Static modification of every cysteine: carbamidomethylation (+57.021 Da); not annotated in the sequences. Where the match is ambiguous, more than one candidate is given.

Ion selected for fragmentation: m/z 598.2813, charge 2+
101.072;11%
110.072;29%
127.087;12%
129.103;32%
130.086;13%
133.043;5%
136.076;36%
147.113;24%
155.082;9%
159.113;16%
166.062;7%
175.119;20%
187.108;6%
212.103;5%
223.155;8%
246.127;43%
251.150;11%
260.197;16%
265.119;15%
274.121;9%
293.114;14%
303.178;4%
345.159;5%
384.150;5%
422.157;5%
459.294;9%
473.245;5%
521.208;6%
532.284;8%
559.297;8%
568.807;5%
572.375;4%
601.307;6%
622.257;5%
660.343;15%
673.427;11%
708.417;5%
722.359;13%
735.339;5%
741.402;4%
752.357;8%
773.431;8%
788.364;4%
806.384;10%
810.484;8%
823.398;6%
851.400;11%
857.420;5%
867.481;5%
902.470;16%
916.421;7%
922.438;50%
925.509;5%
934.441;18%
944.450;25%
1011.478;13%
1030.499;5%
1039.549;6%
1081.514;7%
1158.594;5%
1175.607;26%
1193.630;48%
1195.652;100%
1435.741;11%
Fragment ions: y1+ +R 175.119, y3+ +AG 303.178, y5+ +QQ 559.297, y6+ +Y 722.359, y7+ +E 851.400, y8+ +A 922.438, b2+ +CI 274.121, b3+ +A 345.159, a1+ 133.043, a2+ 246.127, Imm-Q 101.072, Imm-Y 136.076
ID: CIAEYQQAGR
Certainty: 0.99
Other contenders: none
Elemental formula: C49H78N16O17S
Error: +2.4 ppm
Intensity explained: 24%
Bond coverage: 6 of 9
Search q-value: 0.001
Source protein: Bifunctional ligase/repressor BirA (birA, P06709)
Protein positions: 107-116
Neutral mass: 1194.548 Da
Order not fixed by the main ion series: C1-I2, A8-G9

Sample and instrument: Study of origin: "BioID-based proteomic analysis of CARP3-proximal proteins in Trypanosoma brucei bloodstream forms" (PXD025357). In terms of species, the sample is from Trypanosoma brucei. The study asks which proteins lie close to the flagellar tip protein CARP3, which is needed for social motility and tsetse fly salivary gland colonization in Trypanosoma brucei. BioID streptavidin enrichment; short SDS-PAGE single band, reduction, alkylation, in-gel trypsin digest; nanoLC C18 108 min gradient on Q Exactive, positive mode, top-12 data-dependent HCD. Experimental condition: material: cells; time: bloodstream form. Digestion enzyme: trypsin. Data acquired on Q Exactive. Fragments with a clear isotope pattern were recalculated as singly charged ions.